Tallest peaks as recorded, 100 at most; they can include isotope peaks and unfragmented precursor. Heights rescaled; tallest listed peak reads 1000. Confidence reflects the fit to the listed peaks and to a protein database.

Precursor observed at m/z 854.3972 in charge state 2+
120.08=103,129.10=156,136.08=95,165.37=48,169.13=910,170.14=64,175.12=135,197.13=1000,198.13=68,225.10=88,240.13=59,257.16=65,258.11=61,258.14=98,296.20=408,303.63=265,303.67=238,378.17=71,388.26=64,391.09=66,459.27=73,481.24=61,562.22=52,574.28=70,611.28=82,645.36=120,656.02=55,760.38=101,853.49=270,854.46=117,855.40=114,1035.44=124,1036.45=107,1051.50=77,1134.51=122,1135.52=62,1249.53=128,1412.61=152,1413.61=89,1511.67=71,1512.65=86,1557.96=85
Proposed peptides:
#1 PVVYDVC[Carbamidomethyl]DDQEIQK, probability 99%
PTMs: carbamidomethylation on C7
Chemical formula: C73H114N18O27S
Monoisotopic mass: 1706.7822 Da
Precursor error: -1.3 ppm
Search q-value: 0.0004
Protein match: Nesprin-2 (SYNE2, Q8WXH0)
Position in protein: 6048-6061
Protein's organism: Homo sapiens
Assignments: 129.10 (y1-H2O); 136.08 (imm. Y); 169.13 (a2); 170.14 (a2+i); 197.13 (b2); 198.13 (b2+i); 257.16 (y2-H2O); 258.11 (int. QE); 258.14 (y2-NH3); 296.20 (b3); 378.17 (int. VYD); 388.26 (y3); 459.27 (b4); 574.28 (b5); 645.36 (y5); 760.38 (y6); 1035.44 (y8); 1134.51 (y9); 1135.52 (y9+i); 1249.53 (y10); 1412.61 (y11); 1413.61 (y11+i); 1511.67 (y12)

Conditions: The study covers Caenorhabditis elegans and Homo sapiens. Proteolytic enzyme: trypsin. These are HCD spectra acquired on Q Exactive HF.